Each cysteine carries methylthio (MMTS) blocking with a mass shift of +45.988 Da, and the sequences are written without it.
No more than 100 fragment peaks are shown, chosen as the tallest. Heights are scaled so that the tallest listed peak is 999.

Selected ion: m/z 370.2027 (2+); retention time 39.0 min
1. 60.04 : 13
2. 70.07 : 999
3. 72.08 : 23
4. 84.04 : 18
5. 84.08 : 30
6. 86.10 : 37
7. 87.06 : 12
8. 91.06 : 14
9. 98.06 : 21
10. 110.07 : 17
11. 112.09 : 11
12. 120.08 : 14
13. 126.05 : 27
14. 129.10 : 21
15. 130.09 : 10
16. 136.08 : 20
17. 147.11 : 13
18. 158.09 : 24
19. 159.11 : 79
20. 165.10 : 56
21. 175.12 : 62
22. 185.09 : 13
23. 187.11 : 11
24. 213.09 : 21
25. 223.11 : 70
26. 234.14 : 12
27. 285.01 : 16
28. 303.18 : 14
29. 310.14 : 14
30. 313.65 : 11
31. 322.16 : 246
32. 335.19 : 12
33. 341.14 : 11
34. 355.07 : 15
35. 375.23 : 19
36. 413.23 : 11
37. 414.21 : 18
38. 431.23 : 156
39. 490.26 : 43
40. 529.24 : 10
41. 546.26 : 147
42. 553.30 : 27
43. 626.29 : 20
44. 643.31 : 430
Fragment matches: 147.11 (y1), 234.14 (y2), 335.19 (y3), 553.30 (y5), 187.11 (b2), 129.10 (y1-H2O), 130.09 (y1-NH3), 60.04 (a1), 159.11 (a2), 72.08 (V immonium), 84.08 (K-NH3 immonium), 120.08 (F immonium)
Proposed sequence: SVFATSK
Conf.: 0.90
Mass error: -0.5 ppm
Cleavages seen: 4 of 6
From protein: Nucleoporin NUP145 (NUP145, P49687)
Protein's organism: Saccharomyces cerevisiae
Neutral mass: 738.391 Da

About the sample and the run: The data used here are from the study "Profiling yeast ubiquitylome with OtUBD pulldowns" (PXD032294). Material from Saccharomyces cerevisiae was analysed. Yeast grown in YPD to mid-log phase and lysed by cryogrinding with NEM. Lysate was native or urea-denatured, then pulled down with OtUBD or control resin and eluted with glycine pH 2.5. Proteins were MMTS-alkylated, trypsin-digested and analysed by LC-MS/MS on a Q Exactive. Sample details: material: whole cell lysate, affinity pulldown eluate; medium: YPD; time: mid-exponential phase. The digesting enzyme was trypsin. Spectra from Q Exactive.